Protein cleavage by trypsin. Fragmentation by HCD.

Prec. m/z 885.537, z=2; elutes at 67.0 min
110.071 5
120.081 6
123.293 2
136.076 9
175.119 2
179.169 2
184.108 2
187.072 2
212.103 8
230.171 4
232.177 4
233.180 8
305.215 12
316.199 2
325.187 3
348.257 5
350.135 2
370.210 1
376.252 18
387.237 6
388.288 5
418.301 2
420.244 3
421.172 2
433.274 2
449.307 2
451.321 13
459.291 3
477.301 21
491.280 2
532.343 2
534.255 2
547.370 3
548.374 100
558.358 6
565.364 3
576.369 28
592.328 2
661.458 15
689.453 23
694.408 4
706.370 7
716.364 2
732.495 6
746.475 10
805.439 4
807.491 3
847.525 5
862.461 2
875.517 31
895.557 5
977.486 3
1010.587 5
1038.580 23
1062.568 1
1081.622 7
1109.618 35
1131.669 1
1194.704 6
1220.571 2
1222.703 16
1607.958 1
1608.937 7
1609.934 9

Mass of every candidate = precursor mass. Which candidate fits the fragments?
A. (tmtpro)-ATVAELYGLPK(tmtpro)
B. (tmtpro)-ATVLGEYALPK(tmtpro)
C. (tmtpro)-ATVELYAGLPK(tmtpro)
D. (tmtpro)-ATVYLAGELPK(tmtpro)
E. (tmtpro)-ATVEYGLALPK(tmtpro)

Candidate B, (tmtpro)-ATVLGEYALPK(tmtpro).

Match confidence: 0.99
Interpreted peaks: 136.076 -> immonium Y; 187.072 -> int. GE; 305.215 -> tag ion; 348.257 -> a1; 350.135 -> int. GEY; 376.252 -> b1; 421.172 -> int. GEYA; 449.307 -> a2; 451.321 -> y1; 459.291 -> b2-H2O; 477.301 -> b2; 548.374 -> y2; 558.358 -> b3-H2O; 576.369 -> b3; 661.458 -> y3; 689.453 -> b4; 732.495 -> y4; 746.475 -> b5; 847.525 -> a6; 875.517 -> b6; 895.557 -> y5; 1010.587 -> a7; 1038.580 -> b7; 1081.622 -> y7; 1109.618 -> b8; 1194.704 -> y8; 1222.703 -> b9